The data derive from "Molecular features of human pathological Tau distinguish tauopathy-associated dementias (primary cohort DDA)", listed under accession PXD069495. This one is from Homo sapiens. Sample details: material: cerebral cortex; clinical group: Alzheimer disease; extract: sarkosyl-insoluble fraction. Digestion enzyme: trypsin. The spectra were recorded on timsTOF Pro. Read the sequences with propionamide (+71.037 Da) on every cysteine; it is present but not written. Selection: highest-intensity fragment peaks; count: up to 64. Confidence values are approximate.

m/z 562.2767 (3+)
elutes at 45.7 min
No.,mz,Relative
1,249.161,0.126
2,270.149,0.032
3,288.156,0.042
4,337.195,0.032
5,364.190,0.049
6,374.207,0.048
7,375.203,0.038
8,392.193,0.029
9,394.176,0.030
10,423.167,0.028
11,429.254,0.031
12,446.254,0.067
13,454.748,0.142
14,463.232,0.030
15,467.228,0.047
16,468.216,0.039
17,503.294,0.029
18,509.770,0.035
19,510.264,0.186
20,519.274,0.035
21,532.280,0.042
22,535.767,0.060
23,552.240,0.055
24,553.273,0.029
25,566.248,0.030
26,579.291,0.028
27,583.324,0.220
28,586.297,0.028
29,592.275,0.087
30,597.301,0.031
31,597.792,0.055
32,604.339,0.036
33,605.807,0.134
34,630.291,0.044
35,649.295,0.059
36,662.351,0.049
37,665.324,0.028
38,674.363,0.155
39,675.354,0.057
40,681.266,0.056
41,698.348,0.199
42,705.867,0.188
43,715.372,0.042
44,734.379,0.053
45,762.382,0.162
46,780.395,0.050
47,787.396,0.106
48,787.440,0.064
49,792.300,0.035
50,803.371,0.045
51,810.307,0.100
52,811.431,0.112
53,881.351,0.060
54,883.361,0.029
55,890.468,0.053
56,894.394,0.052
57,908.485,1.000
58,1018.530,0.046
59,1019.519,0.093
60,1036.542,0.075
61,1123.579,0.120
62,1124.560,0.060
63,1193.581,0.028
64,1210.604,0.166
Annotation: 337.195 (b6-H2O 2+) | 392.193 (y3) | 429.254 (b8-H2O 2+) | 446.254 (b4-H2O) | 566.248 (y4) | 674.363 (b6-NH3) | 681.266 (y5) | 787.440 (b7-NH3) | 792.300 (y6-H2O) | 810.307 (y6) | 881.351 (y7)
First choice: QVVHLNLAEDCMNK
Estimated probability: 90%
Not ruled out: none in contention
Mods: only the fixed ones | Formula: C70H117N21O23S2 | Monoisotopic mass: 1683.8073 Da | Share of listed intensity explained: 12% | Cleavages seen: 5 of 13 | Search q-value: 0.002 | From protein: Syntaxin-binding protein 3 (STXBP3, O00186) | Residues: 344-357 | Stretches of unproven order: Q1-L7, M12-K14
Likely also present: IYSLSSQPIDHEGIK, 3+, precursor 562.97. Ions: 698.348 (y6) | 811.431 (y7) | 908.485 (y8) | 1036.542 (y9) | 1210.604 (y11)